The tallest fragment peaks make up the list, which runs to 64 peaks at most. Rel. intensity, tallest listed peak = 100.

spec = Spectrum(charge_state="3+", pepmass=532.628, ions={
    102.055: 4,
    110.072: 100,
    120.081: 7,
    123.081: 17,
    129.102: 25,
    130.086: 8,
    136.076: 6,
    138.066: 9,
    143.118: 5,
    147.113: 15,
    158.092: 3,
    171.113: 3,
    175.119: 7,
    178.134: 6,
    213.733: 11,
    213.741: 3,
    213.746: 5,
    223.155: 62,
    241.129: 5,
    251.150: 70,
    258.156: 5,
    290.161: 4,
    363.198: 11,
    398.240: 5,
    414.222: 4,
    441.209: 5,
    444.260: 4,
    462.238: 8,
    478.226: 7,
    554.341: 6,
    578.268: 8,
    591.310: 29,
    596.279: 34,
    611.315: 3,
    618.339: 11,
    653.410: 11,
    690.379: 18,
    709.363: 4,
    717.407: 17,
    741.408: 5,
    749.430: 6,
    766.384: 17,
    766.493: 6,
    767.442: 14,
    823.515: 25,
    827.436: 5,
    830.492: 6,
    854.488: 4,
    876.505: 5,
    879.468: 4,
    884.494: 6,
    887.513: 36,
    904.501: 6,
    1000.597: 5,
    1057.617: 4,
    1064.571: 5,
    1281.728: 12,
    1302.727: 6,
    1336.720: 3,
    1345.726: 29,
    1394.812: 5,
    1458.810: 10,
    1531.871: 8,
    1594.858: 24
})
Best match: HLGSGSGLGLVRPAM(+15.99)K
ID confidence: 99%
Elemental formula: C68H118N22O20S
Calculated mass: 1594.8613 Da
Matched intensity: 68%
Backbone bonds with an ion: 11 of 15
Order taken from the database: G3-S6, P13-A14
Labelled peaks: 110.072 immonium H | 129.102 y(1)-H2O | 130.086 y(1)-NH3 | 143.118 LG-CO internal | 147.113 y(1) | 171.113 LG internal | 223.155 a(2) | 251.150 b(2) | 290.161 b(3)-H2O | 398.240 y(4)-CH4SO | 444.260 y(8)(2+) | 462.238 y(4) | 554.341 y(5)-CH4SO | 578.268 b(7)-H2O | 596.279 b(7) | 618.339 y(5) | 653.410 y(6)-CH4SO | 709.363 b(8) | 717.407 y(6) | 766.384 b(9) | 766.493 y(7)-CH4SO | 823.515 y(8)-CH4SO | 830.492 y(7) | 879.468 b(10) | 887.513 y(8) | 1000.597 y(9) | 1057.617 y(10) | 1281.728 y(14)-CH4SO | 1302.727 b(14) | 1345.726 y(14) | 1394.812 y(15)-CH4SO | 1458.810 y(15)

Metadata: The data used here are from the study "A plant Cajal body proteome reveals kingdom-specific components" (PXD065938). Sample organism: Nicotiana benthamiana. The study isolates plant Cajal bodies from Nicotiana benthamiana leaves by fluorescence-activated nuclei and particle sorting of coilin-GFP-labelled particles and profiles them by label-free proteomics against nuclear input and negative-control samples. TurboID proximity labelling with Cajal body proteins as baits, against free TurboID, complements the isolated proteome. The deposited runs are search-engine peak list partitions, each pooling spectra from all samples of one experiment. Recorded for this sample: material: leaf; extract: streptavidin-enriched biotinylated proteins; treatment: biotin labelling; method: Q Exactive HF, top7; pooled peak list. Proteins were subjected to digestion with trypsin. Fragment m/z values are singly charged equivalents where a charge could be assigned, and as recorded otherwise.